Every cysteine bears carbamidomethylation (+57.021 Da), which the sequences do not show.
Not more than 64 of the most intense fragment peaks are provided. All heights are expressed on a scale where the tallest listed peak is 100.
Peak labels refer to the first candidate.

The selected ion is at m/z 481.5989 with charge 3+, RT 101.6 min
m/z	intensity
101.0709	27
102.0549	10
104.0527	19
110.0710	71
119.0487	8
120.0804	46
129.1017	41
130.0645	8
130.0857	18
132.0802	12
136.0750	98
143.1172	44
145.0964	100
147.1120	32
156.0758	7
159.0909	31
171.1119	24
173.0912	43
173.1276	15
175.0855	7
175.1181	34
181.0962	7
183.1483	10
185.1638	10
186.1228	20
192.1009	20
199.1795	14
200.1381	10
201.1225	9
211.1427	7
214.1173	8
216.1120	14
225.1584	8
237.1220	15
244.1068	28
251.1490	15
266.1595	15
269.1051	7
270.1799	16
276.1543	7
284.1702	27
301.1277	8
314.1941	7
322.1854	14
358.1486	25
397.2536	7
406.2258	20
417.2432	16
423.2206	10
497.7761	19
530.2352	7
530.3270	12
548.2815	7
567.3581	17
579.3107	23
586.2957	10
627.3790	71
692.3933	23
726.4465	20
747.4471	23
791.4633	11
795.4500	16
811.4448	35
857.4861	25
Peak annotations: y1 +R (175.1181), y3 +IE (417.2432), y4 +L (530.3270), y5 +P (627.3790), y5^2 (314.1941), y6 +V (726.4465), y7 +M (857.4861), y8^2 +H (497.7761), b5 (586.2957), a2 (237.1220), internal ALH (322.1854), immonium E (102.0549), immonium M (104.0527), immonium H (110.0710), immonium Y (136.0750)
Candidate sequences:
  YTALHMVPLIER, probability 0.99
Mods: none
Molecular formula: C66H107N17O17S
Mass error: -0.2 ppm
Share of listed intensity explained: 32%
Bonds covered: 7 of 11
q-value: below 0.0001
Protein match: Cytoplasmic FMR1-interacting protein (CYFIP1, A0A671VRQ2)
Measured neutral mass: 1441.775 Da
Residues the ladder does not order: Y1-L4, I10-E11
Probably co-isolated: TAGWNVPM[Oxidation]GLIHK (3+), giving y1 (147.1120), b2 (173.0912), y2 (284.1702), y3 (397.2536), b5 (530.2352), y5 (567.3581), y7 (811.4448)

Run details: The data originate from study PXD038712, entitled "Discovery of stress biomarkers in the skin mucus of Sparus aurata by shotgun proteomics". Species sampled: Sparus aurata. Digested with trypsin. The instrument was Q Exactive.